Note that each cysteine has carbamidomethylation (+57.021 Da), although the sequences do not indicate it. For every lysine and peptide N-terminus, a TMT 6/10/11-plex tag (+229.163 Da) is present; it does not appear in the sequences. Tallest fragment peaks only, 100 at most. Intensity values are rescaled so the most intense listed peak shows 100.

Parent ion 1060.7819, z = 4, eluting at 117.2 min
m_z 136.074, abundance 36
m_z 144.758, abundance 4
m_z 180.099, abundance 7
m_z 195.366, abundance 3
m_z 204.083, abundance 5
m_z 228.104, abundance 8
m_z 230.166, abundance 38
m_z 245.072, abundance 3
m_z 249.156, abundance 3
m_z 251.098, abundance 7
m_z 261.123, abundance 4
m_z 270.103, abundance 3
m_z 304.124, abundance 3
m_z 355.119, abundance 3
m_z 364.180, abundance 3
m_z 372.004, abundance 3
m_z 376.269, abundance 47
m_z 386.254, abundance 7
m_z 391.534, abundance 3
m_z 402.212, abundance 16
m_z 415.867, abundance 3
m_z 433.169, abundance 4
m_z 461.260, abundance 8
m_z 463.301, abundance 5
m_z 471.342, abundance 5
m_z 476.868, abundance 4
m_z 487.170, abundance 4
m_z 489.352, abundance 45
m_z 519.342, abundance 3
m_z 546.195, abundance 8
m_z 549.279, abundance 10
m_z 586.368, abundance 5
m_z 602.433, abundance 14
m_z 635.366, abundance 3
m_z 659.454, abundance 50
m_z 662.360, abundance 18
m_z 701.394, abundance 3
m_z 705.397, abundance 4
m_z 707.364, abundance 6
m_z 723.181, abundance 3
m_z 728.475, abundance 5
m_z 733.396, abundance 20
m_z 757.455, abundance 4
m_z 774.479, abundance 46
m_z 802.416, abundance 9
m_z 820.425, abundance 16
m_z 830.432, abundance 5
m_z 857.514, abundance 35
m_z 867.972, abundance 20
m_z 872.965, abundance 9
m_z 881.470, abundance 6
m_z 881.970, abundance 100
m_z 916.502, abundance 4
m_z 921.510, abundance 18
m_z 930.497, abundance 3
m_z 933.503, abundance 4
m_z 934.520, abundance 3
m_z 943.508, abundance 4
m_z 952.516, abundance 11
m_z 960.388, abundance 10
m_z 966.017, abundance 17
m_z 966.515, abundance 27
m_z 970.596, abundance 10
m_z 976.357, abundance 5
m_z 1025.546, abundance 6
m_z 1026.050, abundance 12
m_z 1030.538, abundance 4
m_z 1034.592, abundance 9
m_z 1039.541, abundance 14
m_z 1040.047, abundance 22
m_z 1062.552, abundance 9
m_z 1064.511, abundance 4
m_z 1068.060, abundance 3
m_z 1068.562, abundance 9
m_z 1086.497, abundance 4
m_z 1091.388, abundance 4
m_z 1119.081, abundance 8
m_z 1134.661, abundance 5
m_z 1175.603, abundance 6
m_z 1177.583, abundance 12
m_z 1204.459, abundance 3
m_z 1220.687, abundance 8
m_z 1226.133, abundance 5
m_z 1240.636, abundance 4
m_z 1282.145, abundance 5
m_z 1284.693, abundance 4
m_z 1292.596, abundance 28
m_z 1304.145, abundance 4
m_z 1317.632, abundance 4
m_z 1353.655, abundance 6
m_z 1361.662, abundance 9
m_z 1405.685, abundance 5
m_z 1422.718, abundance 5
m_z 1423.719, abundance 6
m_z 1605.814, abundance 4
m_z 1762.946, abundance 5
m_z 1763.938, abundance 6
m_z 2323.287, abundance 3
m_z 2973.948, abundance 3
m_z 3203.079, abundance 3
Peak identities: 376.269 = y1, 489.352 = y2, 602.433 = y3, 659.454 = y4, 774.479 = y5, 921.510 = y6, 461.260 = y6^2, 1034.592 = y7, 1284.693 = y9, 402.212 = b2, 549.279 = b3, 662.360 = b4, 733.396 = b5, 820.425 = b6, 933.503 = b7, 1062.552 = b8, 1177.583 = b9, 1292.596 = b10, 1405.685 = b11, 1762.946 = b12, 881.970 = b12^2, 930.497 = b13^2, 966.017 = b14^2, 1039.541 = b15^2, 1068.060 = b16^2, 1175.603 = b18^2, 1304.145 = b20^2, 1361.662 = b21^2, 471.342 = y2-H2O, 757.455 = y5-NH3, 857.514 = y6-CH4SO, 970.596 = y7-CH4SO, 1220.687 = y9-CH4SO, 802.416 = b6-H2O, 872.965 = b12-H2O^2, 1030.538 = b15-H2O^2, 705.397 = a5, 245.072 = int EN[+0.9840], 251.098 = int SY, 261.123 = int IM[+15.9949], 364.180 = int SYI, 433.169 = int IM[+15.9949]N[+0.9840]G, 487.170 = int NQED, 586.368 = int DIK, 701.394 = int N[+0.9840]DIK, 136.074 = imm(Y), 230.166 = tag ion, 966.515 = b14^2 M+1, 1040.047 = b15^2 M+1, 1763.938 = b12 M+1
Peptide: GDFLASLEN[+0.9840]DIKPAFGTNQEDYASYIM[+15.9949]N[+0.9840]GIIK
Estimated probability: 99%
Elemental formula: C182[13C]12H298N39[15N]3O61S; Calculated mass: 4239.1542 Da; Mass error: -13.1 ppm; Explained intensity: 75%; Backbone bonds with an ion: 26 of 31; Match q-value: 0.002

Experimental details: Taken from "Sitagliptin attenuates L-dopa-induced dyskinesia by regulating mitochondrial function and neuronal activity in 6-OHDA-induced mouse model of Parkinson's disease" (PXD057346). Sample: Mus musculus. The sample: run type: fraction series; material: striatum; mixed conditions: vehicle + L-dopa and sitagliptin + L-dopa; fraction: fraction 01. Proteins were digested with trypsin. Instrument: Orbitrap Exploris 240 (fragmentation by HCD).